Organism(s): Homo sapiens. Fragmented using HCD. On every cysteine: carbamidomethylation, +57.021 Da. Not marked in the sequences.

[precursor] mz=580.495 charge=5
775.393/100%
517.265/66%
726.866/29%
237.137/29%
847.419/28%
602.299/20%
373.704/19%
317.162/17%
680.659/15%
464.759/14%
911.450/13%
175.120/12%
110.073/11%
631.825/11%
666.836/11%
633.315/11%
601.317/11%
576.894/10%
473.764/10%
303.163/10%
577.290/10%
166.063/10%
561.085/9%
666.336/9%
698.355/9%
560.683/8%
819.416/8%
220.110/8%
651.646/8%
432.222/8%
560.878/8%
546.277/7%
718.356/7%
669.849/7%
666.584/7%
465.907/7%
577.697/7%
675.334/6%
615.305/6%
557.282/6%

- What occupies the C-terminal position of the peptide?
  The residue is arginine (R).

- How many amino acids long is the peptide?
  Residue count: 28.

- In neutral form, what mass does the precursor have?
  By the relation M = (m/z − 1.00728) × 5, M is 2897.439 Da.

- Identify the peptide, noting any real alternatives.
  #1 VHTGTHLLSMQGSPGGHNRPGTLMAADR (confidence 0.99)

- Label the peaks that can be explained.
  imm(H) 110.073
y1 175.120
b2 237.137
b6^2+ 317.162
b7^2+ 373.704
y4 432.222
b9-H2O^2+ 464.759
y13^3+ 465.907
b9^2+ 473.764
y15^3+ 517.265
y16^3+ 546.277
y27^5+ 560.683
p-H2O^5+ 576.894
y11^2+ 601.317
b6-H2O 615.305
b12^2+ 631.825
b6 633.315
y19^3+ 651.646
b13-H2O^2+ 666.336
b13-H2O^2+ iso1 666.836
y12^2+ 669.849
y20^3+ 680.659
y13^2+ 698.355
y21^3+ 718.356
y14^2+ 726.866
y15^2+ 775.393
y17^2+ 847.419
y18^2+ 911.450